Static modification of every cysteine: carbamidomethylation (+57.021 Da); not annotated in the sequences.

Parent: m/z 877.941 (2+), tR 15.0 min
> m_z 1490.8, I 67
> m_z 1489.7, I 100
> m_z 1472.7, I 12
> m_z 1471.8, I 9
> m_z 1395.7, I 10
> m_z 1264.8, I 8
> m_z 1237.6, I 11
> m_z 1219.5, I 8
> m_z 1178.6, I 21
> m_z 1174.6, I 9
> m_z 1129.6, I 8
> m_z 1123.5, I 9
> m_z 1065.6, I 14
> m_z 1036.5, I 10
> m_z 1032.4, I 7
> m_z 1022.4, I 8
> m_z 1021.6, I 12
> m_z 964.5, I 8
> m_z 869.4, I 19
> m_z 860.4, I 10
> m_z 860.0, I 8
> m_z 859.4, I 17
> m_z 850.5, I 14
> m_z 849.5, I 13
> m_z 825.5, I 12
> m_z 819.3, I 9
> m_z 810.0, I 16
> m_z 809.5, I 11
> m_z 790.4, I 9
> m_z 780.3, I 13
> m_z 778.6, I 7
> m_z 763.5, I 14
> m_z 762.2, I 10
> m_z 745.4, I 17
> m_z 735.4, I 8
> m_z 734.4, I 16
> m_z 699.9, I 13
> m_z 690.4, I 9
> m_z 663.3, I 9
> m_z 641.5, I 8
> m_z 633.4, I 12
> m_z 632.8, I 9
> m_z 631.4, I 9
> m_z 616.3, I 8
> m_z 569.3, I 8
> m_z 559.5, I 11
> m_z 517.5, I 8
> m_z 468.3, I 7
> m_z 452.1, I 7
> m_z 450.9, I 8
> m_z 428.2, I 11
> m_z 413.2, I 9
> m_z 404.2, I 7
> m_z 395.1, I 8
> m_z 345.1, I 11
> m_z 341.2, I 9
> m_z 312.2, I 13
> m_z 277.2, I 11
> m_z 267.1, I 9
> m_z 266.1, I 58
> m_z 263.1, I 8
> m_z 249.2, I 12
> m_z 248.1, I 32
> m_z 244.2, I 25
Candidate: HKPTILTDDGADMNVK (confidence 99%)
Mods: none
Formula: C74H123N21O26S
Calculated monoisotopic mass: 1753.8669 Da
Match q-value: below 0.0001
Neutral mass: 1753.867 Da
Order not fixed by the main ion series: P3-I5, G10-D12, N14-K16
Annotation:
* 1489.7 = y(14)+
* 1490.8 = y(14)+ isotope
* 266.1 = b(2)+
* 248.1 = b(2)-H2O+
* 1178.6 = y(11)+
* 745.4 = y(14)++
* 734.4 = y(7)+
* 1065.6 = y(10)+
* 849.5 = y(8)+
* 1472.7 = y(14)-NH3+
* 1021.6 = b(9)+
* 809.5 = y(15)++
* 559.5 = b(5)-H2O+
* 1395.7 = b(13)+
* 632.8 = b(12)++
* 1471.8 = y(14)-H2O+
* 690.4 = b(6)+
* 964.5 = y(9)+
* 735.4 = y(7)+ isotope
* 1264.8 = b(12)+

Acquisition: Source organism: Nitrosopumilus maritimus SCM1. Recorded for this sample: strain: SCM1; material: whole cells; medium: trace metal clean medium with 1 mM ammonia. For digestion, trypsin was used. Instrument for these spectra: Orbitrap Fusion. Low-resolution MS/MS; allow 0.5 m/z on fragment masses.